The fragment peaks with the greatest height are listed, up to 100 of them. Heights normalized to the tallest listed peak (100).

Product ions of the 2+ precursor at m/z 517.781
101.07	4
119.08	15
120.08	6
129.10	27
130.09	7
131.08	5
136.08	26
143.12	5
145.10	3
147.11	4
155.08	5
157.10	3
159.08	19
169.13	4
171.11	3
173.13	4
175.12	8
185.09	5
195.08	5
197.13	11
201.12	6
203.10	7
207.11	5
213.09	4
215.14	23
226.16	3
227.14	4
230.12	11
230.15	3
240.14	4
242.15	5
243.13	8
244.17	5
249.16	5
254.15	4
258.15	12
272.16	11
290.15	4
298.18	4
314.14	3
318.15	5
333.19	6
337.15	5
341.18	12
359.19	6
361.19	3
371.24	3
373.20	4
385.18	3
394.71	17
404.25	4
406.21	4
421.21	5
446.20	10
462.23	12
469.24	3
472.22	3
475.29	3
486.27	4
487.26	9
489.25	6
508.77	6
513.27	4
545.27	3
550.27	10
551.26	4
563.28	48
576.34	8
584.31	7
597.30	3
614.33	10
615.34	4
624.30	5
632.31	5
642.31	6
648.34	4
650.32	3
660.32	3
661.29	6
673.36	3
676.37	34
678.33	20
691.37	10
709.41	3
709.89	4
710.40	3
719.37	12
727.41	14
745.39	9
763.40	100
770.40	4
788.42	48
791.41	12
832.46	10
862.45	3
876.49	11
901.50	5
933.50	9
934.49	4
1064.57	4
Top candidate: TGLSLTESAR, probability 99%
Chemical formula: C42H75N13O17 | Calculated mass: 1033.5404 Da | Intensity explained: 36% | Bond coverage: 7 of 9 | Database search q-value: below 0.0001 | Protein match: Homeodomain-like (DEACI_4029, A0A8S0XD72) | Residues: 185-194 | Species: Acididesulfobacillus acetoxydans | Order not fixed by the main ion series: S8-R10
Explained peaks: {"333.19": "y3", "462.23": "y4", "563.28": "y5", "676.37": "y6", "763.40": "y7", "876.49": "y8", "933.50": "y9", "159.08": "b2", "272.16": "b3", "359.19": "b4", "545.27": "y5-H2O", "745.39": "y7-H2O", "373.20": "y7-H2O++", "254.15": "b3-H2O", "341.18": "b4-H2O", "131.08": "a2", "244.17": "a3", "508.77": "prec-H2O++", "240.14": "internal-GLS-H2O", "258.15": "internal-GLS"}
Probably mixed in: TQSGIYLPDTAKEK, charge 3, m/z 517.61; its peaks: y1 147.11, b2 230.12, y3 404.25, y4 475.29, b5 487.26, y5 576.34, b6 650.32, y6 691.37, y7 788.42, y8 901.50, y9 1064.57

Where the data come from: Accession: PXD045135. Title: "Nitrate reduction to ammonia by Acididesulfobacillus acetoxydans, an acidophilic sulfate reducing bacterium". The material is from Acididesulfobacillus acetoxydans. Sample details: strain: DSM 29876; material: cells; medium: anoxic basal medium with glycerol and yeast extract; time: mid-exponential phase; treatment: nitrate as electron acceptor (20 mM nitrate). Proteolysis was carried out with trypsin. These are HCD spectra acquired on Orbitrap Exploris 480.